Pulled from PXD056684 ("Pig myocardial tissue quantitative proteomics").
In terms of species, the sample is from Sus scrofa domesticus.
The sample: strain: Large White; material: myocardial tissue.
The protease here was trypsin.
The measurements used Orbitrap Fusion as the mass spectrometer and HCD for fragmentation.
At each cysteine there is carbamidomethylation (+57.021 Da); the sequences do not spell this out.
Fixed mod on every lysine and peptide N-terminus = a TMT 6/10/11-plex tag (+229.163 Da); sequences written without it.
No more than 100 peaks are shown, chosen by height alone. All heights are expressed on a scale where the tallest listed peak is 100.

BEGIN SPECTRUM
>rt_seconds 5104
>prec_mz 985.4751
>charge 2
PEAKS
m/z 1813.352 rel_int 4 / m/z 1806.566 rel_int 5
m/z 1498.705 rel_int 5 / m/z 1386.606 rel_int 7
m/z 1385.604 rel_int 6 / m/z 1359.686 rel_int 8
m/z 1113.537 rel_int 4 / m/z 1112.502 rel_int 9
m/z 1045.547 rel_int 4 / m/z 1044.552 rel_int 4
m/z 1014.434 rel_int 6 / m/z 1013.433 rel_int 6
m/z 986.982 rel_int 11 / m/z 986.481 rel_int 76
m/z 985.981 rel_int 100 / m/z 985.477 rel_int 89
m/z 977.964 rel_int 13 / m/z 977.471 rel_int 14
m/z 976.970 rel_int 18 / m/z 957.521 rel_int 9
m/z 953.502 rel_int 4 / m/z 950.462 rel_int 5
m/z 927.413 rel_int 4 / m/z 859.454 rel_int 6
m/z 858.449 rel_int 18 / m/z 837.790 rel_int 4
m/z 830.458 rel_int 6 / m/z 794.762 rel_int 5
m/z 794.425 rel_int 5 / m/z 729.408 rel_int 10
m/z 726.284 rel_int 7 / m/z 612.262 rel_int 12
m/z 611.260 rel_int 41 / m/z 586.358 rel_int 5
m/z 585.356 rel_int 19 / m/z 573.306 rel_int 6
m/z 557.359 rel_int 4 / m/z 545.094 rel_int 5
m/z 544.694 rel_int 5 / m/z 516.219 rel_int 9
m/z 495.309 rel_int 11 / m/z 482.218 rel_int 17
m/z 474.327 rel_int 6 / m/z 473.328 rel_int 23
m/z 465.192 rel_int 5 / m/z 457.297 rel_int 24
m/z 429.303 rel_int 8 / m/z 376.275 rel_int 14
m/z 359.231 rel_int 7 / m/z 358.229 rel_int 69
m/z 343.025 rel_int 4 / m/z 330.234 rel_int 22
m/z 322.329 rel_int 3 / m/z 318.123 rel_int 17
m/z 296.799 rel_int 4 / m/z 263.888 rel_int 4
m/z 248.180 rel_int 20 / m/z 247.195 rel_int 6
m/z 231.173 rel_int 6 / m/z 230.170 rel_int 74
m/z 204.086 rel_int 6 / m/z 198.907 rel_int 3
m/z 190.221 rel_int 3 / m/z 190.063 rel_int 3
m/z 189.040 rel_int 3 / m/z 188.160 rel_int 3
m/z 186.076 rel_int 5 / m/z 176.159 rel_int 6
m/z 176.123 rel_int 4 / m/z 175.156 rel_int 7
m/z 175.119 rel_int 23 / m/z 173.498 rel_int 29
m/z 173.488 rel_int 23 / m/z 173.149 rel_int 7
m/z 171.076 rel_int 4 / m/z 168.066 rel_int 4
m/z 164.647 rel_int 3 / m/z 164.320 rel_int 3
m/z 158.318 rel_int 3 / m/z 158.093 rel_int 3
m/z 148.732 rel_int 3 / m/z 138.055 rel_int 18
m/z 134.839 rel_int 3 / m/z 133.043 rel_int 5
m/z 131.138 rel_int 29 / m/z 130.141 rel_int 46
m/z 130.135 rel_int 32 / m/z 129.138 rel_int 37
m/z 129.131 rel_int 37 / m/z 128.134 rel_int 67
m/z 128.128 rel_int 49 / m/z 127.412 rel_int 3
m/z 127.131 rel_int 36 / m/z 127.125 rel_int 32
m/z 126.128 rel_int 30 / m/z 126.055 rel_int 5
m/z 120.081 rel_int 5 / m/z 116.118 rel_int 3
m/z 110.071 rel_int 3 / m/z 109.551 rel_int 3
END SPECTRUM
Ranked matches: {"QVQGSEVSSIDEFCR": "high, 99%"}
Mods: only the fixed ones
Elemental formula: C79[13C]4H133N22[15N]O30S
Calculated mass: 1968.9414 Da
Mass error: -2.9 ppm
Intensity explained: 79%
Cleavages seen: 11 of 14
Protein: Vacuolar protein sorting-associated protein 28 homolog (VPS28, A0A8D0SK51)
Protein's organism: Sus scrofa
Observed mass: 1968.936 Da
Peak annotations:
| m/z | ion |
|---|---|
| 985.981 | prec++ 13C |
| 985.477 | prec++ |
| 986.481 | prec++ 13C2 |
| 230.170 | whole tag |
| 358.229 | b1 |
| 128.134 | tag reporter |
| 128.128 | tag reporter |
| 130.141 | tag reporter |
| 611.260 | y4 |
| 129.138 | tag reporter |
| 129.131 | tag reporter |
| 127.131 | tag reporter |
| 127.125 | tag reporter |
| 130.135 | tag reporter |
| 126.128 | tag reporter |
| 131.138 | tag reporter |
| 457.297 | b2 |
| 175.119 | y1 |
| 330.234 | a1 |
| 585.356 | b3 |
| 976.970 | prec-NH3++ |
| 858.449 | b6 |
| 318.123 | y2-NH3 |
| 482.218 | y3 |
| 977.471 | prec-NH3++ 13C |
| 977.964 | prec-NH3++ 13C2 |
| 612.262 | y4 13C |
| 986.982 | prec++ 13C3 |
| 729.408 | b5 |
| 957.521 | b7 |
| 1112.502 | y9 |
| 429.303 | a2 |
| 1359.686 | b11 |
| 726.284 | y5 |
| 359.231 | b1 13C |
| 1386.606 | y12 13C |
| 1013.433 | y8 |
| 859.454 | b6 13C |
| 1385.604 | y12 |
| 231.173 | whole tag 13C |
| 1014.434 | y8 13C |
| 830.458 | a6 |
| 465.192 | y3-NH3 |
| 133.043 | immonium C(cam) |
| 120.081 | immonium F |
| 586.358 | b3 13C |
| 1044.552 | b8 |
| 1045.547 | b8 13C |
| 557.359 | a3 |
| 176.123 | y1 13C |
| 158.093 | y1-NH3 |